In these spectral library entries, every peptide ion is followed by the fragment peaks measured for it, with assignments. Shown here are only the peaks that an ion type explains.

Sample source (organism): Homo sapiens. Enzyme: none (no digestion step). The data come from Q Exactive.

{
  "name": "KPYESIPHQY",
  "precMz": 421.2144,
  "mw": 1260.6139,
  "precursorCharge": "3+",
  "mz": [136.076, 182.081, 292.129, 293.112, 389.221, 447.197, 544.253, 587.281, 605.290],
  "intensity": [98, 26, 22, 22, 22, 24, 61, 57, 100],
  "annotation": ["imm Y", "y1", "y2-H2O", "y2-NH3", "b3", "y3", "y4", "b5-H2O", "b5"]
}
Posterior probability: 99%

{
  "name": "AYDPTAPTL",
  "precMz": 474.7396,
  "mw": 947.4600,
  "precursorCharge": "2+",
  "mz": [132.102, 136.076, 171.113, 181.097, 199.108, 207.113, 233.150, 235.110, 252.134, 270.146, 279.097, 312.192, 330.202, 350.135, 376.149, 401.238, 581.325, 599.340, 601.265, 619.272],
  "intensity": [54, 100, 15, 18, 28, 89, 31, 22, 19, 16, 17, 36, 66, 18, 21, 11, 11, 10, 22, 39],
  "annotation": ["y1", "imm Y", "int PT-CO", "int PT-H2O", "int PT", "a2", "y2", "b2", "int PTA-H2O", "int PTA", "int YD", "y3-H2O", "y3", "b3", "int YDP", "y4", "y6-H2O", "y6", "b6-H2O", "b6"]
}
Posterior probability: 99%

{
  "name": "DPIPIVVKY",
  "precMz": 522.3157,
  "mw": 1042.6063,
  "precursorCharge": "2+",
  "mz": [136.076, 182.081, 183.149, 185.092, 211.144, 213.087, 228.170, 298.177, 308.160, 310.177, 310.213, 326.171, 409.244, 508.312, 537.377, 621.397, 718.450, 831.536],
  "intensity": [18, 18, 19, 18, 27, 40, 11, 4, 6, 21, 60, 18, 5, 13, 14, 5, 100, 6],
  "annotation": ["imm Y", "y1", "int PI-CO", "a2", "int PI", "b2", "int VK", "a3", "b3-H2O", "y2", "int PIV", "b3", "y3", "y4", "int PIVVK", "y5", "y6", "y7"]
}
Posterior probability: 99%

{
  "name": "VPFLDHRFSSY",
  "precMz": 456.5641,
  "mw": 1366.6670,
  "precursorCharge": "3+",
  "mz": [120.081, 136.076, 169.133, 182.081, 197.128, 217.133, 245.128, 269.113, 358.212, 398.690, 473.239, 659.312, 796.373, 911.399, 1024.487, 1171.560, 1268.602],
  "intensity": [35, 49, 5, 28, 7, 59, 32, 9, 6, 8, 19, 12, 95, 55, 83, 100, 75],
  "annotation": ["imm F", "imm Y", "a2", "y1", "b2", "int PF-CO", "int PF", "y2", "int PFL", "y6(2+)", "int PFLD", "y5", "y6", "y7", "y8", "y9", "y10"]
}
Posterior probability: 99%

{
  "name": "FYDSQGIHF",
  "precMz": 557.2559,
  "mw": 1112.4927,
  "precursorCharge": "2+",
  "mz": [136.076, 166.086, 283.144, 285.133, 303.145, 311.139, 388.145, 473.249, 584.284, 688.337, 785.352, 803.367, 966.430],
  "intensity": [78, 12, 82, 7, 72, 12, 11, 20, 7, 42, 18, 100, 37],
  "annotation": ["imm Y", "y1", "a2", "y2-H2O", "y2", "b2", "int DSQG", "y4", "y5-NH3", "y6", "y7-H2O", "y7", "y8"]
}
Posterior probability: 99%